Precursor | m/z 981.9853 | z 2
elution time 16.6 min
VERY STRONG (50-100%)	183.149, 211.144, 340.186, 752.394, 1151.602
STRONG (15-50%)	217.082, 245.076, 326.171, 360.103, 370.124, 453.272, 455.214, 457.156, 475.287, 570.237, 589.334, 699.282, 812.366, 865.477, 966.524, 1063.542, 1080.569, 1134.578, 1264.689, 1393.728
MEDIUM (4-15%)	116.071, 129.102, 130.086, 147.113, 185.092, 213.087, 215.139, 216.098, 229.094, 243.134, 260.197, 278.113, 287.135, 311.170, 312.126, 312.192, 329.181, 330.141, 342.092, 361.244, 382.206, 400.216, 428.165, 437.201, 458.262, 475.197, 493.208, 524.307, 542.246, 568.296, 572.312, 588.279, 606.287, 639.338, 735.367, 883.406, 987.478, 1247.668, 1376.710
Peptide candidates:
- DEDPLELANTLYNNTIK (prob. 99%)
Modifications: none
Monoisotopic mass: 1961.9582 Da
Mass error: -1.1 ppm
Bond coverage: 15 of 16
Fragment annotation: y1 at 147.113; y2 at 260.197; y3 at 361.244; y4 at 475.287; y5 at 589.334; y6 at 752.394; y7 at 865.477; y8 at 966.524; y9 at 1080.569; y10 at 1151.602; y11 at 1264.689; y12 at 1393.728; b2 at 245.076; b3 at 360.103; b4 at 457.156; b5 at 570.237; b6 at 699.282; b7 at 812.366; b8 at 883.406; y1-H2O at 129.102; y1-NH3 at 130.086; y4-NH3 at 458.262; y6-NH3 at 735.367; y9-NH3 at 1063.542; y10-NH3 at 1134.578; y11-NH3 at 1247.668; y12-NH3 at 1376.710; b3-H2O at 342.092; a2 at 217.082; a5 at 542.246; internal PL-CO at 183.149; internal DP-CO at 185.092; internal PL at 211.144; internal DP at 213.087; internal TL at 215.139; internal NT at 216.098; internal NN at 229.094; internal LE at 243.134; internal YN at 278.113; internal ANT at 287.135; internal NTL-H2O at 311.170; internal DPL at 326.171; internal NTL at 329.181; internal NNT at 330.141; internal PLE at 340.186; internal LANT at 400.216; internal PLEL at 453.272; internal EDPL at 455.214; internal PLELA at 524.307

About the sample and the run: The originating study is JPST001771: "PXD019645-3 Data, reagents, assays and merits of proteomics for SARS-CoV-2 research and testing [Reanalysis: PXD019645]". Sample details: material: cells. Digestion enzyme: trypsin. MS used: Orbitrap Fusion Lumos.